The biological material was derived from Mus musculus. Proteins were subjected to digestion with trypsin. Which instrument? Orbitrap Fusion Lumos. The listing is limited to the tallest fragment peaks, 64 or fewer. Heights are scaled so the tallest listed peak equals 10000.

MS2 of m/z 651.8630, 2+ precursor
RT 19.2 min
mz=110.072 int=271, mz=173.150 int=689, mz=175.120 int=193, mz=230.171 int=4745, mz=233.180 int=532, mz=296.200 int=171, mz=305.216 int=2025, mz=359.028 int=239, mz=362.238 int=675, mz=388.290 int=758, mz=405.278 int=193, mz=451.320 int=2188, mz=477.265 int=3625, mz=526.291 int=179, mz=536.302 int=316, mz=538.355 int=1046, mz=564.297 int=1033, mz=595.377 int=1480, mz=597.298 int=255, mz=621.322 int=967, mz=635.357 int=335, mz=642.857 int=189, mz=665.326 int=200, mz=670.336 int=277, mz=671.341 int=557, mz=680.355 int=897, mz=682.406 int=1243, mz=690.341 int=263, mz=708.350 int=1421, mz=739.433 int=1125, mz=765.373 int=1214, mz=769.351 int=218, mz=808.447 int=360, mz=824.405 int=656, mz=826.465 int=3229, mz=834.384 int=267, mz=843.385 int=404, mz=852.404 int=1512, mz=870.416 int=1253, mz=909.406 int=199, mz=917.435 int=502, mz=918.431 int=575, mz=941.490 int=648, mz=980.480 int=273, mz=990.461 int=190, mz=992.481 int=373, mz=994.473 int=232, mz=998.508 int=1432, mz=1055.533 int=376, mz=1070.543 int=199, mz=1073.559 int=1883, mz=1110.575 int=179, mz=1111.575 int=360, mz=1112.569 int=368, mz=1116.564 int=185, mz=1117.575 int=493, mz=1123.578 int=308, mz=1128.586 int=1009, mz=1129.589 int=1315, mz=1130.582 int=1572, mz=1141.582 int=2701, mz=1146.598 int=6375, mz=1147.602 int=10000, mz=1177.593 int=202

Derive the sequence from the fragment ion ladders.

The 2+ precursor ion, m/z 651.8630, has neutral mass 1301.711 Da.

y series, C-terminal end first, starting from the mass of water plus a proton (19.018):
y1 451.320: +432.302 = K(+304.21)
y2 538.355: +87.035 = S
y3 595.377: +57.022 = G
y4 682.406: +87.029 = S
y5 739.433: +57.027 = G
y6 826.465: +87.032 = S
y7 941.490: +115.025 = D
Remainder from the last y ion to MH+: 361.23 = G with the terminal +304.21

b ions, from the N-terminus, starting at a proton (1.007):
b1 362.238: +361.231 = G with the terminal +304.21
b2 477.265: +115.027 = D
b3 564.297: +87.032 = S
b4 621.322: +57.025 = G
b5 708.350: +87.028 = S
b6 765.373: +57.023 = G
b7 852.404: +87.031 = S
Whole peptide (MH+, less water) minus the last b ion: 432.30 = K(+304.21)

The peptide comes out as [+304.2071]-GDSGSGSK[+304.2071], calculated mass 1301.707 Da.

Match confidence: 0.99
Peak identities: 305.216: whole tag, 362.238: b1, 451.320: y1, 477.265: b2, 536.302: a3, 538.355: y2, 564.297: b3, 595.377: y3, 621.322: b4, 642.857: prec-H2O++, 680.355: a5, 682.406: y4, 690.341: b5-H2O, 708.350: b5, 739.433: y5, 765.373: b6, 808.447: y6-H2O, 824.405: a7, 826.465: y6, 852.404: b7, 941.490: y7